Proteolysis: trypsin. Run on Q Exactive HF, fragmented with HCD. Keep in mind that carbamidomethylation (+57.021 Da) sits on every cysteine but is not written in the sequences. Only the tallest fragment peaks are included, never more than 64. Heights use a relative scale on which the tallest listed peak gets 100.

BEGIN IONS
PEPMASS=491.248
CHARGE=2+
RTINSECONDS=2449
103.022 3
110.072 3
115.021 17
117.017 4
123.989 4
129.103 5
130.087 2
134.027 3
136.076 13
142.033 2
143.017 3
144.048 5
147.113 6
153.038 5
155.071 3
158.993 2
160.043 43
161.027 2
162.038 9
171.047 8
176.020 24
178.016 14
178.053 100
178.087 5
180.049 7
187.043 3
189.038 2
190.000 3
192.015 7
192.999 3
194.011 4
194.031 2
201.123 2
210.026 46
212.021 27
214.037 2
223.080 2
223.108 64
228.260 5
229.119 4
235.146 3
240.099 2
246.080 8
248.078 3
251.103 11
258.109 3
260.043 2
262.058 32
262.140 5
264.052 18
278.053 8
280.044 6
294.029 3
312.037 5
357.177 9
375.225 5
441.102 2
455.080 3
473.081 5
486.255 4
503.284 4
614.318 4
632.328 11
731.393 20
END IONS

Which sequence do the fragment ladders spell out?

A precursor at m/z 491.248 with charge 2+ means a neutral mass of 980.481 Da.

y series, reading in from the C-terminus, initial value water plus a proton (19.018):
y1 147.113: +128.095 = K
y2 262.140: +115.027 = D
y3 375.225: +113.085 = L/I
y4 503.284: +128.059 = Q
y5 632.328: +129.044 = E
y6 731.393: +99.065 = V
Gap from the last y ion to MH+: 250.10 = possibly S + Y (order not shown)

Together the steps give [250.10]VEQLDK, with each open stretch written as its mass. L stands for leucine or isoleucine, which have the same mass.

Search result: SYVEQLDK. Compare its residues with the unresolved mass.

250.10 Da is SY, whose residues add up to 250.095.
Its calculated mass is 980.481 Da, and the precursor gives 980.481.

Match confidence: 0.99
Marked peaks: 129.103 [y1-18], 130.087 [y1-17], 136.076 [immonium Y], 147.113 [y1], 223.108 [a2], 251.103 [b2], 262.140 [y2], 357.177 [internal VEQ], 375.225 [y3], 486.255 [y4-17], 503.284 [y4], 614.318 [y5-18], 632.328 [y5], 731.393 [y6]